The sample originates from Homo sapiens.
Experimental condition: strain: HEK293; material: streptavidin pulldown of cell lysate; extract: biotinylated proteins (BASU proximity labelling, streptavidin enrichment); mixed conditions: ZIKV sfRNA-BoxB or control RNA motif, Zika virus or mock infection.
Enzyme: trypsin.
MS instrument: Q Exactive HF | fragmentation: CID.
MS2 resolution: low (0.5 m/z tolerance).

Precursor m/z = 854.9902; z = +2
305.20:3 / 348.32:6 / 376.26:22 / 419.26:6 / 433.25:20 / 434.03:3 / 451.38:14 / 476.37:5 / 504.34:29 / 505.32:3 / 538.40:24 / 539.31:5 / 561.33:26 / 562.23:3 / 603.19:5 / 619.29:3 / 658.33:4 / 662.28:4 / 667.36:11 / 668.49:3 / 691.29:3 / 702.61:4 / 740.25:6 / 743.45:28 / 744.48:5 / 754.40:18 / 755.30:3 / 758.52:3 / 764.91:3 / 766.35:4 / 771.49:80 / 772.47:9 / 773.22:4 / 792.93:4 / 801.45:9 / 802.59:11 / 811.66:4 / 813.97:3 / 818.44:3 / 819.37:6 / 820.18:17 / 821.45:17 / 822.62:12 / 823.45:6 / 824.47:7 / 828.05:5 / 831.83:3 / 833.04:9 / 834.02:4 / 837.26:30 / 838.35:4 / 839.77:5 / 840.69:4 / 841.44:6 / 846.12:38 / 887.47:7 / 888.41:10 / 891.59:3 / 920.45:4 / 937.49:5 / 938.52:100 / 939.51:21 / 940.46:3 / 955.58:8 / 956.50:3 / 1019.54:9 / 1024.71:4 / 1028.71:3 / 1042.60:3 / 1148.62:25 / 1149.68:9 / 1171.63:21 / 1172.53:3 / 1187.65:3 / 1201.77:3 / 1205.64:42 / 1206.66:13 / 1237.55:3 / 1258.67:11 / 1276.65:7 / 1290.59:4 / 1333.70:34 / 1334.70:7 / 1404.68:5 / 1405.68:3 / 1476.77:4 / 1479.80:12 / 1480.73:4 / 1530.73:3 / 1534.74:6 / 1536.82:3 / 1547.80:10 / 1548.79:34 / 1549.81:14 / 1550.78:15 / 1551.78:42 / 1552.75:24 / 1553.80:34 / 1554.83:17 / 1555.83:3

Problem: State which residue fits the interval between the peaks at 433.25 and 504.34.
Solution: The gap is 71.09, which matches alanine (A), residue mass 71.04.

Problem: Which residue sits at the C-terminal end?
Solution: Lysine [K].

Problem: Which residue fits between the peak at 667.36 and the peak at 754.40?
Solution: A gap of 87.04 fits serine (S), residue mass 87.03.

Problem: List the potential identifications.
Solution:
1. [+304.2071]-AGAGPLPSSESK[+304.2071] - confident, 99%

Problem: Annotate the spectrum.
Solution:
y1 +K[+304.2071]: 451.38
y2 +S: 538.40
y3 +E: 667.36
y4 +S: 754.40
y5 +S: 841.44
y6 +P: 938.52
y8 +PL: 1148.62
y9 +G: 1205.64
y10 +A: 1276.65
y11 +G: 1333.70
b1 +[+304.2071]-A: 376.26
b2 +G: 433.25
b3 +A: 504.34
b4 +G: 561.33
b6 +PL: 771.49
b8 +PS: 955.58
b9 +S: 1042.60
b10 +E: 1171.63
b11 +S: 1258.67
y5-NH3: 824.47
y6-H2O: 920.45
y9-H2O: 1187.65
b8-H2O: 937.49
a1: 348.32
a3: 476.37
a6: 743.45
parent-H2O++: 846.12
b3 13C: 505.32
y2 13C: 539.31
b4 13C: 562.23
y3 13C: 668.49
y4 13C: 755.30
b6 13C: 772.47
y6 13C: 939.51
b8 13C: 956.50
y8 13C: 1149.68
b10 13C: 1172.53
y9 13C: 1206.66
y11 13C: 1334.70